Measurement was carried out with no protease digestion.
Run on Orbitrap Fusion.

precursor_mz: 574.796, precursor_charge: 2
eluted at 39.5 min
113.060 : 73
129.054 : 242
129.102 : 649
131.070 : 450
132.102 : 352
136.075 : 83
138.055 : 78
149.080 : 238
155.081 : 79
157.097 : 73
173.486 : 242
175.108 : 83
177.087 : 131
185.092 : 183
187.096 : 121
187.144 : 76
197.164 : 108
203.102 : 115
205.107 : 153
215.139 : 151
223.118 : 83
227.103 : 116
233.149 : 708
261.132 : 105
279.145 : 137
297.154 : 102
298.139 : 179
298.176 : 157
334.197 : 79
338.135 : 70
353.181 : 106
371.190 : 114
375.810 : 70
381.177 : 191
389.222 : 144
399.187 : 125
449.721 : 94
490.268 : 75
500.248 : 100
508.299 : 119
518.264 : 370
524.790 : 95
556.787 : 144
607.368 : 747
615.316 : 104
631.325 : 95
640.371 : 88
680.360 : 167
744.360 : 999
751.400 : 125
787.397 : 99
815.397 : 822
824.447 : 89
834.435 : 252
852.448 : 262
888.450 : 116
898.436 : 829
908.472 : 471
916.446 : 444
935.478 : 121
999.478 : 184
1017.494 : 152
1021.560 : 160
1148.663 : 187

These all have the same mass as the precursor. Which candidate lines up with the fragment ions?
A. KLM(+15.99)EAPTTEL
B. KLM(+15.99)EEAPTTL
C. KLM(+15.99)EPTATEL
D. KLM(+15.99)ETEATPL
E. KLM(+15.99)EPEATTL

The answer is E.

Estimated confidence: 0.99
Annotated peaks:
132.10 → y1
175.11 → int. TT-CO
185.09 → int. TT-H2O
203.10 → int. TT
215.14 → y2-H2O
227.10 → int. EP
233.15 → y2
261.13 → int. LM(+15.99)
298.14 → int. PEA
334.20 → y3
389.22 → b3
399.19 → int. PEAT
449.72 → b8-H2O²⁺
490.27 → a4
518.26 → b4
615.32 → b5
631.33 → y6
680.36 → b6-CH4SO
744.36 → b6
751.40 → b7-CH4SO
787.40 → a7
815.40 → b7
852.45 → b8-CH4SO
888.45 → a8
898.44 → b8-H2O
916.45 → b8
999.48 → b9-H2O
1017.49 → b9